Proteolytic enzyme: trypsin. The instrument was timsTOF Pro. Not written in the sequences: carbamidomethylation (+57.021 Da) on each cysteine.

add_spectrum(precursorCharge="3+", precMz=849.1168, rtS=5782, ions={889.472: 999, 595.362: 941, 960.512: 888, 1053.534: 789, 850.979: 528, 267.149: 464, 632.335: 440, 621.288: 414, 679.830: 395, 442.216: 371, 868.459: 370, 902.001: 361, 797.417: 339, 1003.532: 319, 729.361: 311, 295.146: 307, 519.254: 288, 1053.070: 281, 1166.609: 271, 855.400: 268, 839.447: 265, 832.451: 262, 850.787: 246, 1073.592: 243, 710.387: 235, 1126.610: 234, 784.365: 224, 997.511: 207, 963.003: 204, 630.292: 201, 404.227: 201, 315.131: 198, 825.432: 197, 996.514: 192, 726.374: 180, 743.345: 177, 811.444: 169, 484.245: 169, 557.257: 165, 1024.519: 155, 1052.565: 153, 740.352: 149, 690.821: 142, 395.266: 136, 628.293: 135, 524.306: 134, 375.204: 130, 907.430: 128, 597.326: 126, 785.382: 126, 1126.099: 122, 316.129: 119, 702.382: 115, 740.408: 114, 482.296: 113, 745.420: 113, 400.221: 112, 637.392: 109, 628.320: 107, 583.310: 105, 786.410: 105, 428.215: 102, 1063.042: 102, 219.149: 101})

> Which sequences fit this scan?
FFFVSDPALLEILGQASDPHTIK
Reliability: very strong

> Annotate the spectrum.
267.149 a2, 295.146 b2, 395.266 PALL internal, 442.216 b3, 524.306 PALLE internal, 595.362 y5, 628.320 b5, 637.392 PALLEI internal, 710.387 y6, 743.345 b6, 797.417 y7, 868.459 y8, 902.001 y17 2+, 996.514 y9, 997.511 y9 iso1, 1024.519 b9, 1052.565 y20 2+, 1053.070 y20 2+ iso1, 1053.534 y10, 1126.099 y21 2+, 1126.610 y21 2+ iso1, 1166.609 y11

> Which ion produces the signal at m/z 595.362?
Ion y5 is the peak at m/z 595.362: the last 5 residues (PHTIK), charge 1+.